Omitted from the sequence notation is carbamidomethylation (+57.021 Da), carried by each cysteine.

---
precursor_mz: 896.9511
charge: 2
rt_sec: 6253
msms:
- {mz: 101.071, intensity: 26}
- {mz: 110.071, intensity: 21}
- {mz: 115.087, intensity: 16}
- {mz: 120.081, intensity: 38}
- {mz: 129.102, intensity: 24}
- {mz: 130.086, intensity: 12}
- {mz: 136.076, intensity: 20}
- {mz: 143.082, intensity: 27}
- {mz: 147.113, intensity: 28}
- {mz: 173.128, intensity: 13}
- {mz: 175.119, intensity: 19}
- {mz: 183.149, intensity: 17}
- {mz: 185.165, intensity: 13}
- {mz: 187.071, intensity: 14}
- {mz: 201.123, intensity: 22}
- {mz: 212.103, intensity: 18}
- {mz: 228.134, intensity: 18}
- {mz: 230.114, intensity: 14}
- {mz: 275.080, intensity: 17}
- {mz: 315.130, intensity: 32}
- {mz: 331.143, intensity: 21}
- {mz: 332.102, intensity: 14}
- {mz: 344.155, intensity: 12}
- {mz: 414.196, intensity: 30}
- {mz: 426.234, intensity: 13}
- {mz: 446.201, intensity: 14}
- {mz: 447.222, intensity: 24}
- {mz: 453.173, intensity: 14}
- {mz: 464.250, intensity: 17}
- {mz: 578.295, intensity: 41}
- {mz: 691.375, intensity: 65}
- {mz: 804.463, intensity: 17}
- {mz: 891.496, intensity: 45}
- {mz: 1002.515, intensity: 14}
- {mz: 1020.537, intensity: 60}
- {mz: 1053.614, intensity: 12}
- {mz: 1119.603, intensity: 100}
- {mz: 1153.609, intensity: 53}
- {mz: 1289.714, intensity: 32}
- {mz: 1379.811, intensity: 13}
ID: AASNCGIVESILNW(diox)VK (prob. 90%)
Formula: C77H125N21O26S | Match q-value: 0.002 | Protein match: DNA topoisomerase 2-beta (TOP2B, Q02880) | Protein positions: 422-437 | Protein's organism: Homo sapiens | Neutral mass: 1791.888 Da
Peak annotations: 147.113 = y1 +K | 464.250 = y3 +W(diox)V | 578.295 = y4 +N | 691.375 = y5 +L | 804.463 = y6 +I | 891.496 = y7 +S | 1020.537 = y8 +E | 1119.603 = y9 +V | 1289.714 = y11 +GI | 143.082 = b2 +AA | 230.114 = b3 +S | 344.155 = b4 +N | 129.102 = y1-H2O | 130.086 = y1-NH3 | 447.222 = y3-NH3 | 1002.515 = y8-H2O | 212.103 = b3-H2O | 115.087 = a2 | 173.128 = SI-CO internal | 201.123 = SI internal | 228.134 = LN internal | 275.080 = NC internal | 331.143 = CGI internal | 332.102 = NCG internal | 446.201 = LNW(diox) internal

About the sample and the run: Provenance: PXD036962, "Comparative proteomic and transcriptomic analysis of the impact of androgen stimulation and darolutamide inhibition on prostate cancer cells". The biological material was derived from Homo sapiens. Recorded for this sample: strain: VCaP; material: prostate cancer cell line. The protease here was trypsin. Measured on Q Exactive Plus (HCD).